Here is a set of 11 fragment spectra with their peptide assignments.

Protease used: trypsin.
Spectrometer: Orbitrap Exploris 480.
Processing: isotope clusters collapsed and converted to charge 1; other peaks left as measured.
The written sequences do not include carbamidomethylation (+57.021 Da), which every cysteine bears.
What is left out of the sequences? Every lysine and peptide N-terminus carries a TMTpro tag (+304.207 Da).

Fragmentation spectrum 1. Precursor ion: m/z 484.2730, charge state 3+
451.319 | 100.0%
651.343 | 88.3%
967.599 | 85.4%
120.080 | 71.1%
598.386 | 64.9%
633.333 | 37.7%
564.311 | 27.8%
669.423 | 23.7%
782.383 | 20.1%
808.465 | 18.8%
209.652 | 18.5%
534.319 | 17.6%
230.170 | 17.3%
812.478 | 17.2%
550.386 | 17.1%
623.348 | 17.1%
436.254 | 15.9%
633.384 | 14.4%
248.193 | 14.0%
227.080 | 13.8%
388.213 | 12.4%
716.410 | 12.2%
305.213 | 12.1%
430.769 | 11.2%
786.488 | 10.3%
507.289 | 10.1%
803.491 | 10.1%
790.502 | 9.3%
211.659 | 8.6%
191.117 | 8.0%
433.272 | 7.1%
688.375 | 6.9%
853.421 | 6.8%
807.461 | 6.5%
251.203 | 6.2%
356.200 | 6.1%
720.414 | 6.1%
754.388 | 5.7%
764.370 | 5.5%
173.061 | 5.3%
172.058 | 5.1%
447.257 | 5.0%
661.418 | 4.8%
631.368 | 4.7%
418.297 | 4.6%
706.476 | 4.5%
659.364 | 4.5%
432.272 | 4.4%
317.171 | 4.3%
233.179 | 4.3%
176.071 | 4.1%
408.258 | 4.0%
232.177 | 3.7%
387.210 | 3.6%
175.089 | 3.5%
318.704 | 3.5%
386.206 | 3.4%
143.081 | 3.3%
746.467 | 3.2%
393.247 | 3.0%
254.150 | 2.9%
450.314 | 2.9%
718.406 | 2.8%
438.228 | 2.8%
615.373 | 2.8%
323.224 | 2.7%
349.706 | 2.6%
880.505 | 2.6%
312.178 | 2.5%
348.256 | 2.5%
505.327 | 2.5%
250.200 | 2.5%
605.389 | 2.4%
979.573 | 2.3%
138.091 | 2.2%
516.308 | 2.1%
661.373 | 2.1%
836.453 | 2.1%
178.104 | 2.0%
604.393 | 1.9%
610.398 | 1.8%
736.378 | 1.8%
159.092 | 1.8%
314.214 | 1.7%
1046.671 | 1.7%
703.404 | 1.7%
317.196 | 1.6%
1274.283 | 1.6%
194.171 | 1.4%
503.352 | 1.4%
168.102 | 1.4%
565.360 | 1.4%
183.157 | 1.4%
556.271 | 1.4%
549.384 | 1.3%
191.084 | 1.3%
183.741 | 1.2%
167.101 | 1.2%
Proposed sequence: MAGSMAFK
Estimated probability: 99%
Labelled peaks:
imm. F	120.080
whole tag	305.213
a1	408.258
b1	436.254
y1	451.319
b2	507.289
b3	564.311
y2	598.386
a4	623.348
b4-H2O	633.333
b4	651.343
y3	669.423
a5	754.388
b5-H2O	764.370
b5	782.383
b6	853.421

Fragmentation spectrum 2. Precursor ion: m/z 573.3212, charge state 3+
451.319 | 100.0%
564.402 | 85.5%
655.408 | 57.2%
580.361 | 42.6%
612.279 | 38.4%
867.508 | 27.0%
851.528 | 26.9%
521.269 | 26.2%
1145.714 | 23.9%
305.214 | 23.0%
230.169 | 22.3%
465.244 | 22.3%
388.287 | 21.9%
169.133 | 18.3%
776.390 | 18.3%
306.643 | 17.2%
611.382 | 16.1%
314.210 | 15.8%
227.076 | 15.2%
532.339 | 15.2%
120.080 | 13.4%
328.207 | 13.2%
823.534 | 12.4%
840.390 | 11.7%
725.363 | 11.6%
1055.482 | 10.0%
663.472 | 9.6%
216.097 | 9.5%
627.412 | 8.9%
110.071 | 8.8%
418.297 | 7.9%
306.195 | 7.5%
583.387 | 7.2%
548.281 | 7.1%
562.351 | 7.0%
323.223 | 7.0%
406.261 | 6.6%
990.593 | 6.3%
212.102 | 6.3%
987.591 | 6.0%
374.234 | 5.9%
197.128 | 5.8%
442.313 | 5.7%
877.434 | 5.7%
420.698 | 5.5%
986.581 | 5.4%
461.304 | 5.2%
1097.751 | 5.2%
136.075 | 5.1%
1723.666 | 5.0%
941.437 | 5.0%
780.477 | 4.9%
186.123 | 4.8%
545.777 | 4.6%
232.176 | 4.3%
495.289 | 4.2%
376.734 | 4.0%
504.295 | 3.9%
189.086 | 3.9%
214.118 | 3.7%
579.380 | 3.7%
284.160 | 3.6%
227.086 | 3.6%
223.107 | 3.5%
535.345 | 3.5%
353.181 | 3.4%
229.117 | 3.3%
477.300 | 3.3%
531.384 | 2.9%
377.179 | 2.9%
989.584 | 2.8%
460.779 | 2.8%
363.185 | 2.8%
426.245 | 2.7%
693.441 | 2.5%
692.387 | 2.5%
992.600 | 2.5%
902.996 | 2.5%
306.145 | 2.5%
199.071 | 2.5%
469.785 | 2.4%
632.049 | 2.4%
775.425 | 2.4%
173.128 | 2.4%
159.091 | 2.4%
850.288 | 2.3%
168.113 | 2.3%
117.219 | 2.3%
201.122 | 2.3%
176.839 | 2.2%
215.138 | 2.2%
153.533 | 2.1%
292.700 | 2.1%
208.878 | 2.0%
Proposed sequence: CM(ox)LDTNVLK
Estimated probability: 99%
Labelled peaks:
whole tag	305.214
y1	451.319
b1	465.244
b2-CH4SO	548.281
y2	564.402
b2	612.279
y3	663.472
b3	725.363
b4-CH4SO	776.390
b4	840.390
b5-CH4SO	877.434
b5	941.437
b6	1055.482

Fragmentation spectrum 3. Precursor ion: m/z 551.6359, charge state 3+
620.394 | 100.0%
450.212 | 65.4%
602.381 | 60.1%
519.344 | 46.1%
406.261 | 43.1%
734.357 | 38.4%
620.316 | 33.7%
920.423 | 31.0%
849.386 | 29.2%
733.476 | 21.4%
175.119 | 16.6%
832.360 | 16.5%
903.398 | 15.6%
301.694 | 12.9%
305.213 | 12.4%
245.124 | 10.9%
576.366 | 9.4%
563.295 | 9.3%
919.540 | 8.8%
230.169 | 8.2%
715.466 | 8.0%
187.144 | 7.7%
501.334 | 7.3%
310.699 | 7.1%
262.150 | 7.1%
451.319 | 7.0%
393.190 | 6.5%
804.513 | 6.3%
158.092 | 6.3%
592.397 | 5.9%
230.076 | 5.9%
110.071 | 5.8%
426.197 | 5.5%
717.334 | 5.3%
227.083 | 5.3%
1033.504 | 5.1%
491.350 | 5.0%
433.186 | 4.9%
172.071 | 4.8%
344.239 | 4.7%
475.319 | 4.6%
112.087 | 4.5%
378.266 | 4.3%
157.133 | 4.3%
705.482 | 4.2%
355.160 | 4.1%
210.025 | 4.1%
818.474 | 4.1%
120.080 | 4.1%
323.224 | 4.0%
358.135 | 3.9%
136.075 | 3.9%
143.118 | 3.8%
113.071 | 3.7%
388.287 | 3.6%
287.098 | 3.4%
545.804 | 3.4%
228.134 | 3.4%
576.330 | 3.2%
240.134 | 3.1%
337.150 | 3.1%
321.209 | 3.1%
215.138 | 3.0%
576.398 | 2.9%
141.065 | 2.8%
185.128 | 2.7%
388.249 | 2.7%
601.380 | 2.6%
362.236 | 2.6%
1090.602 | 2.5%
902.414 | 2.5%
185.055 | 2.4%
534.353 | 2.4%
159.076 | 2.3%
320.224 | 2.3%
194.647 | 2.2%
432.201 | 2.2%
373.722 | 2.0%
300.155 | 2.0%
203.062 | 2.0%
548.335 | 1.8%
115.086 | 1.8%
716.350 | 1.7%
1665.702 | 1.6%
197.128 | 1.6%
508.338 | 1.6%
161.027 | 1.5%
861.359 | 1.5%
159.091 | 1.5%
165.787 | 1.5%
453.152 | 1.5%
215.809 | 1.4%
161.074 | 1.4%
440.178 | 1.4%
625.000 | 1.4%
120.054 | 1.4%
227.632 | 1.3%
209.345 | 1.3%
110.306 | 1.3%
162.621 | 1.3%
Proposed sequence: TITIADNGIGMSR
Estimated probability: 99%
Labelled peaks:
imm. R-NH3	112.087
internal IA-CO	157.133
y1-NH3	158.092
internal NG	172.071
y1	175.119
internal IA	185.128
internal IT-CO	187.144
internal IT-H2O	197.128
internal IT	215.138
internal GIG	228.134
internal DN	230.076
y2-NH3	245.124
y2	262.150
internal DNG	287.098
internal IAD	300.155
whole tag	305.213
internal ADNG	358.135
a1	378.266
y3	393.190
b1	406.261
y4-H2O	432.201
y4-NH3	433.186
y4	450.212
a2	491.350
b2-H2O	501.334
b2	519.344
y5	563.295
a3	592.397
b3-H2O	602.381
y6	620.316
b3	620.394
a4	705.482
b4-H2O	715.466
y7-H2O	716.350
y7-NH3	717.334
b4	733.476
y7	734.357
b5	804.513
y8-NH3	832.360
y8	849.386
y9-H2O	902.414
y9-NH3	903.398
b6	919.540
y9	920.423
y10	1033.504
b8	1090.602

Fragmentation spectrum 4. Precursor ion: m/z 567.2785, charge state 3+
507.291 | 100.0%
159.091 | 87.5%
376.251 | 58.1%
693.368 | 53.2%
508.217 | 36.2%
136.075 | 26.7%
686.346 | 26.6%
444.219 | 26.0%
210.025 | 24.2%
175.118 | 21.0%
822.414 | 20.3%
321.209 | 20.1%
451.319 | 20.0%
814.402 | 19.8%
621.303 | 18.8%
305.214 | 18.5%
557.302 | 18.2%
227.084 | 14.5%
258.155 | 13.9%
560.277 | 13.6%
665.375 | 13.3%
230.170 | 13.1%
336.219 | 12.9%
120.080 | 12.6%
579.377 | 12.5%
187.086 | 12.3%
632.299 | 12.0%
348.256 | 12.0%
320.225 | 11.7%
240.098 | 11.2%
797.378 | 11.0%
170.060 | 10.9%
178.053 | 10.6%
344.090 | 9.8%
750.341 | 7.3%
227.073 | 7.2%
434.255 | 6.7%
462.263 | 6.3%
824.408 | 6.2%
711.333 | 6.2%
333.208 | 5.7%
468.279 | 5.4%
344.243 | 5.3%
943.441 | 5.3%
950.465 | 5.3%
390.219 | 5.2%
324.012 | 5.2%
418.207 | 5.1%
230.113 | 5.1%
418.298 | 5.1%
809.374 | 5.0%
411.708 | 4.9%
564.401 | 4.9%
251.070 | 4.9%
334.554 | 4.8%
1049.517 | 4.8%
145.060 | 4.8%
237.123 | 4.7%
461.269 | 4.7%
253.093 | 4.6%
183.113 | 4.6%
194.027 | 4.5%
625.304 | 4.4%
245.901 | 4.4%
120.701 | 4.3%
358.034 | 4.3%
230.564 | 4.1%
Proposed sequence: AMWEQELGEM(ox)R
Estimated probability: 90%
Labelled peaks:
imm. W	159.091
y1	175.118
y2-CH4SO	258.155
whole tag	305.214
a1	348.256
b1	376.251
y4-CH4SO	444.219
b2	507.291
y4	508.217
y5-CH4SO	557.302
y5	621.303
a3	665.375
y6-CH4SO	686.346
b3	693.368
y6	750.341
y7-CH4SO	814.402
b4	822.414
y8-CH4SO	943.441
b5	950.465

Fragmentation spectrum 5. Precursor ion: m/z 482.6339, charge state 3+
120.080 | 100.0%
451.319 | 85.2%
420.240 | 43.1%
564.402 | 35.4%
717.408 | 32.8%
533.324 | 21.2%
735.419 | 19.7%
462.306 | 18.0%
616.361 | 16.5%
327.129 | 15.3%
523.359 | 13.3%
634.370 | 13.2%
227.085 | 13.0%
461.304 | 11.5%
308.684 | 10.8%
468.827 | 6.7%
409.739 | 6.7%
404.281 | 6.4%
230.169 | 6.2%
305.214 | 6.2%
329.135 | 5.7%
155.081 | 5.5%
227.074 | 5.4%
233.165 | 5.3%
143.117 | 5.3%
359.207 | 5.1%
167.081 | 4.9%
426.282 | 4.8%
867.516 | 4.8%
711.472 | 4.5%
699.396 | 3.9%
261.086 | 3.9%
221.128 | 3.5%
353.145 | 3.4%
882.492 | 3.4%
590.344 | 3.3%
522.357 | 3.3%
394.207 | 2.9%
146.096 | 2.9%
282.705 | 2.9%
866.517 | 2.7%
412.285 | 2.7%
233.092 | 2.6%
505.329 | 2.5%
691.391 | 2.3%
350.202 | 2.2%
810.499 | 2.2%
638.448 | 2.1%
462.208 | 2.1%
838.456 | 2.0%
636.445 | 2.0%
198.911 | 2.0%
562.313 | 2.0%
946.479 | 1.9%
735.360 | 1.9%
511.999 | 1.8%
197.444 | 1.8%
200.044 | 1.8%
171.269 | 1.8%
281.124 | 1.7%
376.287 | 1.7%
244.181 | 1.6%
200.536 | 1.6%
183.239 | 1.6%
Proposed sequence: DLTTFLK
Estimated probability: 95%
Labelled peaks:
imm. F	120.080
y2^2	282.705
whole tag	305.214
b1	420.240
y1	451.319
a2	505.329
b2	533.324
y2	564.402
b3-H2O	616.361
b3	634.370
y3	711.472
b4-H2O	717.408
b4	735.419
b5	882.492

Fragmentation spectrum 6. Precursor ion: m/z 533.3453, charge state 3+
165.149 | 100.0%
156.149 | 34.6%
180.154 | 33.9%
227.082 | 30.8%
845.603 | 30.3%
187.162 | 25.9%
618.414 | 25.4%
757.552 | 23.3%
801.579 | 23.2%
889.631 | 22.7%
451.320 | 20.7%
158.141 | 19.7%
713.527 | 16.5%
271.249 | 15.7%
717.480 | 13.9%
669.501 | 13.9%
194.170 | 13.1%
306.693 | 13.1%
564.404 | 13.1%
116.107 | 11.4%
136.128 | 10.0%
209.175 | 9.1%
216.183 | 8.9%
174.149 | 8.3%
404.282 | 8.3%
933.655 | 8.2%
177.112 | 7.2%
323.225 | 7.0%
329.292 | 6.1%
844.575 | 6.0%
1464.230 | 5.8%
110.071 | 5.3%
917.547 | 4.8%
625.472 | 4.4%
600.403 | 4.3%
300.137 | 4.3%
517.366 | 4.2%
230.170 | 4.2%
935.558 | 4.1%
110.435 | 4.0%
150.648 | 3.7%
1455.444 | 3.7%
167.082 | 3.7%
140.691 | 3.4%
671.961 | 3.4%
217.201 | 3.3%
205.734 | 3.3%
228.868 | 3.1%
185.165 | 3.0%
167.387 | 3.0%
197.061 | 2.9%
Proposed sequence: VLTVMSVLK
Estimated probability: 90%
Labelled peaks:
b1	404.282
y1	451.320
b2	517.366
y2	564.404
b3-H2O	600.403
b3	618.414
b4	717.480
b6-H2O	917.547
b6	935.558

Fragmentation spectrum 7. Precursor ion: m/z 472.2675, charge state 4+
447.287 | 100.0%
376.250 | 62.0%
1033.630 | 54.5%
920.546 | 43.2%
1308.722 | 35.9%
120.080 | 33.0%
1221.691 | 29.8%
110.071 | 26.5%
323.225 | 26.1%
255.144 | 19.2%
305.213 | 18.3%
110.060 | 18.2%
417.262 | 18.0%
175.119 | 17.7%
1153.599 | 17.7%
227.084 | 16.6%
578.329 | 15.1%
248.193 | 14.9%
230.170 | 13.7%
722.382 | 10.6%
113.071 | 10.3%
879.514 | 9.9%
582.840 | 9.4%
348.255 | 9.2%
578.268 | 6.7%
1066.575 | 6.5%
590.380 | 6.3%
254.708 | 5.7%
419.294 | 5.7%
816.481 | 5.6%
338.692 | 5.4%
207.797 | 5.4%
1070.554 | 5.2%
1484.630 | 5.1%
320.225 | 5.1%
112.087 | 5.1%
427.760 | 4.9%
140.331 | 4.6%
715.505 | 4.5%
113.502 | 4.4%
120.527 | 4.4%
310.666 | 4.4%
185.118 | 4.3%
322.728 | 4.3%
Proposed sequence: AAMSGMLSPEKR
Estimated probability: 99%
Labelled peaks:
imm. R-NH3	112.087
y1	175.119
whole tag	305.213
a1	348.255
b1	376.250
y4^2	417.262
a2	419.294
b2	447.287
b3	578.329
y7^2	582.840
b5	722.382
y4-NH3	816.481
y5	920.546
y6	1033.630
y8	1221.691
y9	1308.722

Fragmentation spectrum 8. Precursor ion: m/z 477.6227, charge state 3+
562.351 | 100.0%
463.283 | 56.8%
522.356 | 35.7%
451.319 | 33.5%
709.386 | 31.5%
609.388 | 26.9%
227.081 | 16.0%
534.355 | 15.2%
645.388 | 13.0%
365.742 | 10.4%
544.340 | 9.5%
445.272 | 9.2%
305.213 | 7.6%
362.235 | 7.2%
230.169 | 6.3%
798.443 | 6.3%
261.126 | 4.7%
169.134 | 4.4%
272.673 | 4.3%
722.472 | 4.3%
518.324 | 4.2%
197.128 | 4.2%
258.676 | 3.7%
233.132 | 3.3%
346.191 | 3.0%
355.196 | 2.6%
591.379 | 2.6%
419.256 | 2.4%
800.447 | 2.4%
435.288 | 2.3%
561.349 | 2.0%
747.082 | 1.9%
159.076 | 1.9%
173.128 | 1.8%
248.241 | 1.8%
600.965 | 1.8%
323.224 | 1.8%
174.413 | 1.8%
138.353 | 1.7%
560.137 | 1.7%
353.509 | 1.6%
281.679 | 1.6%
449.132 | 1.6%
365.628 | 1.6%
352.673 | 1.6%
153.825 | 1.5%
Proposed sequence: GTVM(ox)ISAK
Estimated probability: 99%
Labelled peaks:
internal SA	159.076
internal M(ox)I-CO	233.132
internal M(ox)I	261.126
whole tag	305.213
b1	362.235
a2	435.288
b2-H2O	445.272
y1	451.319
b2	463.283
y2	522.356
a3	534.355
b3-H2O	544.340
b3	562.351
y3-H2O	591.379
y3	609.388
b4-CH4SO	645.388
b4	709.386
y4	722.472

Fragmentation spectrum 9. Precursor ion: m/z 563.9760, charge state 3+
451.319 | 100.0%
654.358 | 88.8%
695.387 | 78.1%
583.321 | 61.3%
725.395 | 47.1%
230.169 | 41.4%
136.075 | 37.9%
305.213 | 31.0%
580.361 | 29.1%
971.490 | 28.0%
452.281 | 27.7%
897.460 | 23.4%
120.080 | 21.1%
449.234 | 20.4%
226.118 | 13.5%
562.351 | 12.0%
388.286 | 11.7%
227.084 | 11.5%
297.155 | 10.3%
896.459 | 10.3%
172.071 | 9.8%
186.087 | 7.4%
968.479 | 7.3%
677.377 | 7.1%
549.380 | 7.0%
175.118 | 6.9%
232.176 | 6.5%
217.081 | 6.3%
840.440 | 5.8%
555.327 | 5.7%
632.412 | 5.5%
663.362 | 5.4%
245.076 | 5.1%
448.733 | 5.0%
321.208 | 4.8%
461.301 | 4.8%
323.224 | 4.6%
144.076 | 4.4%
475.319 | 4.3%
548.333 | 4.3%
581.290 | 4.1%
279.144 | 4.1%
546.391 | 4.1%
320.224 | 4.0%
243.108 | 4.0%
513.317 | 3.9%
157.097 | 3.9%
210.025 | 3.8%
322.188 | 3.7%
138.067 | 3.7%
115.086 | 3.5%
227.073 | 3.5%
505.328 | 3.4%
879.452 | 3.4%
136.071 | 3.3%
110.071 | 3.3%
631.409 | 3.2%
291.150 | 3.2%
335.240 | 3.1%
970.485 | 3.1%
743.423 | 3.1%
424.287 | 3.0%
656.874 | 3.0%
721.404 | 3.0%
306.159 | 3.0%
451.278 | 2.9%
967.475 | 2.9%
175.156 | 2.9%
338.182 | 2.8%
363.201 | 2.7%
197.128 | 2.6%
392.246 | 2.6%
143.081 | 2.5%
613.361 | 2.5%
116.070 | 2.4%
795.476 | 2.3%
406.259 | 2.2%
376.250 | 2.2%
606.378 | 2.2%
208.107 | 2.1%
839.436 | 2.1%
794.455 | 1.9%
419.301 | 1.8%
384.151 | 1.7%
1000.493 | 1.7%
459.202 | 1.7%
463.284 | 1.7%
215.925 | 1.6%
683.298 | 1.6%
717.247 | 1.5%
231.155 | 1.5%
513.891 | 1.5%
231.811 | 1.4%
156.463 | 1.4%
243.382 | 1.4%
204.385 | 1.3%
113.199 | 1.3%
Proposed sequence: FMAANGVDEK
Estimated probability: 99%
Labelled peaks:
internal AA-CO	115.086
imm. F	120.080
internal AA	143.081
internal NG-CO	144.076
internal GV	157.097
internal NG	172.071
internal AN	186.087
internal DE-CO	217.081
internal ANG	243.108
internal DE	245.076
whole tag	305.213
a1	424.287
y1	451.319
b1	452.281
a2	555.327
y2-H2O	562.351
y2	580.361
b2	583.321
b3	654.358
y3-H2O	677.377
y3	695.387
b4	725.395
y4	794.455
b5	839.436
b6	896.459

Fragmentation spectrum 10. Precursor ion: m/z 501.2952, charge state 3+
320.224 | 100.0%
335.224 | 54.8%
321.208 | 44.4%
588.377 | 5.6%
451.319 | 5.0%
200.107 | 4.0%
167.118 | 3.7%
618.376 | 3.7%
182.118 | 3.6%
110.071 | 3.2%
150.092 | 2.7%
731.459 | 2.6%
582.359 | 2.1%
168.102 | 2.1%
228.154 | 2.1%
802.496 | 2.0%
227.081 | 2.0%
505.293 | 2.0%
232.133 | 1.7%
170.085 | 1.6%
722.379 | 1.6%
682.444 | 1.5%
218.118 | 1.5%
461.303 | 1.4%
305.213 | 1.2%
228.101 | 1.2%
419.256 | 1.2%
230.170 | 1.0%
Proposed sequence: GVCTVVMK
Estimated probability: 90%
Labelled peaks:
whole tag	305.213
y1	451.319
b2	461.303
y2	582.359
b4	722.379

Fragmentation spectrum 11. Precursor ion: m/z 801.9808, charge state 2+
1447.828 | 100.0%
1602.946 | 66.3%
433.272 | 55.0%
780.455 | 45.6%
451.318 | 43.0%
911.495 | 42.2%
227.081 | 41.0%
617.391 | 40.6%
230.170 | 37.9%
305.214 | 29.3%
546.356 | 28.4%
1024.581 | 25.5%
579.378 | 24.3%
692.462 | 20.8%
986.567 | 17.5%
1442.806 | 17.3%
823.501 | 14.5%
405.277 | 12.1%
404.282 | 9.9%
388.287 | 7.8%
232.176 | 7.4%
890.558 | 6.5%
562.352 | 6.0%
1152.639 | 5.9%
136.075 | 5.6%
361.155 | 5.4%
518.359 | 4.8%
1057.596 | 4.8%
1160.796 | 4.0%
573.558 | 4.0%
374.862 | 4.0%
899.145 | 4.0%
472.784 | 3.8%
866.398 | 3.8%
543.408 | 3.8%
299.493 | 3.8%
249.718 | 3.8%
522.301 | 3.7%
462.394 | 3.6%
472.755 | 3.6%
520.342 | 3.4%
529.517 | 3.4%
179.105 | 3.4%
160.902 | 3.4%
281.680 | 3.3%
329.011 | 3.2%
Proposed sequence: QLAYMIQK
Estimated probability: 99%
Labelled peaks:
imm. Y	136.075
whole tag	305.214
a1	405.277
b1	433.272
y1	451.318
a2	518.359
b2	546.356
y2-NH3	562.352
y2	579.378
b3	617.391
y3	692.462
b4	780.455
y4	823.501
b5	911.495
y5	986.567
b6	1024.581
y6	1057.596
b7	1152.639
parent	1602.946